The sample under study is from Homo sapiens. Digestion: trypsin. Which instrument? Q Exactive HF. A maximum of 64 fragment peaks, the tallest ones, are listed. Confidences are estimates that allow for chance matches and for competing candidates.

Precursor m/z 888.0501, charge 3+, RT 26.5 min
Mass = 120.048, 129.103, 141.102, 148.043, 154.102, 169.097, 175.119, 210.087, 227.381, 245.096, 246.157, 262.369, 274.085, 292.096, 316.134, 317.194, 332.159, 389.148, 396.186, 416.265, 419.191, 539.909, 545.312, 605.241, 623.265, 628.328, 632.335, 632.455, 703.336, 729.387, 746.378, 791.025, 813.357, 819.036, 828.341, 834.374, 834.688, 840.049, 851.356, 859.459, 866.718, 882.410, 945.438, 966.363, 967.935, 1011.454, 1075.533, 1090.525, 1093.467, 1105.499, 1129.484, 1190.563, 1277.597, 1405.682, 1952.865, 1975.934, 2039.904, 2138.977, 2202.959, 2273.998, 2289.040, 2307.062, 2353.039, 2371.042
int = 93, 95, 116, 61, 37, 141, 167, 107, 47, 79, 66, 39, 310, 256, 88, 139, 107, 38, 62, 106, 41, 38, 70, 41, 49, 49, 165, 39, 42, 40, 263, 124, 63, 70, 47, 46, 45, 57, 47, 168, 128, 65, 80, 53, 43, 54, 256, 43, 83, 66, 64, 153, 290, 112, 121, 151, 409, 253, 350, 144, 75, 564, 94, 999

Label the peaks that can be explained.
ion	m/z
internal-PA-CO	141.102
internal-PA	169.097
y1	175.119
internal-M(ox)P	245.096
y2	246.157
b3-H2O	274.085
b3	292.096
internal-M(ox)PA	316.134
y3	317.194
internal-PAY	332.159
b4	389.148
b5-CH4SO	396.186
y4	416.265
internal-PAYS	419.191
y5	545.312
b6-H2O	605.241
y6	632.335
y7	746.378
y22+++	791.025
y15++	834.374
y8	859.459
parent-CH4SO+++	866.718
y16-H2O++	882.410
y18-H2O++	967.935
y19-H2O++	1011.454
y10	1075.533
y20-NH3++	1093.467
y11	1190.563
y12	1277.597
y13	1405.682
y18	1952.865
y19	2039.904
y20	2202.959
y21	2273.998
y22-H2O	2353.039
y22	2371.042

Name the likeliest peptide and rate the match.
  GSM(ox)PAYSGNNM(ox)DKSDSELNSEVAAR	99%